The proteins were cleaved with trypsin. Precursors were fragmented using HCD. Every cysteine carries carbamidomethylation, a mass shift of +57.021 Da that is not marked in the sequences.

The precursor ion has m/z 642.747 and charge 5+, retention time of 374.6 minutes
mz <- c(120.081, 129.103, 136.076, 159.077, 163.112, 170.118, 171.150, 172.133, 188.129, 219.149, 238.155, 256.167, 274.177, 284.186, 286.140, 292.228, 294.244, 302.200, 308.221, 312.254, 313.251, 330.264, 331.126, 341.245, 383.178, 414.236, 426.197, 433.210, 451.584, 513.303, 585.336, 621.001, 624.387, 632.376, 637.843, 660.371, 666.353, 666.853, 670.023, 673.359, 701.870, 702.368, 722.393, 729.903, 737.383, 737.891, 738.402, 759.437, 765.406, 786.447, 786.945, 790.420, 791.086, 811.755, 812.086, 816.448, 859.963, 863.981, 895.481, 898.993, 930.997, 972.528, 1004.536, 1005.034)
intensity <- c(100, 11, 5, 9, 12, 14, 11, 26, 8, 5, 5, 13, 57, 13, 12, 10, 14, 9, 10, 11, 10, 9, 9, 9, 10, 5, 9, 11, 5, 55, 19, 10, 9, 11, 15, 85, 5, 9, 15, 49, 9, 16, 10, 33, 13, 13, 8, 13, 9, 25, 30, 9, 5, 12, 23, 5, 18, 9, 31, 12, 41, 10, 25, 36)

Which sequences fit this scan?
KVDAVFVGTGDLFAAM[Oxidation]LLAWTHKHPNNLK
Assignment confidence: high, 99%

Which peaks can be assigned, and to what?
585.34 → y5
722.39 → y6
637.84 → y10++
673.36 → y11++
729.90 → y12++
786.45 → y13++
859.96 → y14++
895.48 → y15++
931.00 → y16++
621.00 → y16+++
1004.54 → y17++
670.02 → y17+++
414.24 → b4
513.30 → b5
660.37 → b6
759.44 → b7
129.10 → y1-H2O
898.99 → y16-CH4SO++
972.53 → y17-CH4SO++
666.35 → b13-H2O++
666.85 → b13-NH3++
701.87 → b14-H2O++
702.37 → b14-NH3++
737.38 → b15-H2O++
737.89 → b15-NH3++
632.38 → a6
159.08 → internal GT
286.14 → internal VDA
331.13 → internal GTGD
433.21 → internal DAVF
120.08 → imm F
786.95 → y13++ iso1
1005.03 → y17++ iso1

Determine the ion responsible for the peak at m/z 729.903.
Ion: y12++. m/z: 729.903. Corresponds to the last 12 residues (LAWTHKHPNNLK), charge 2+.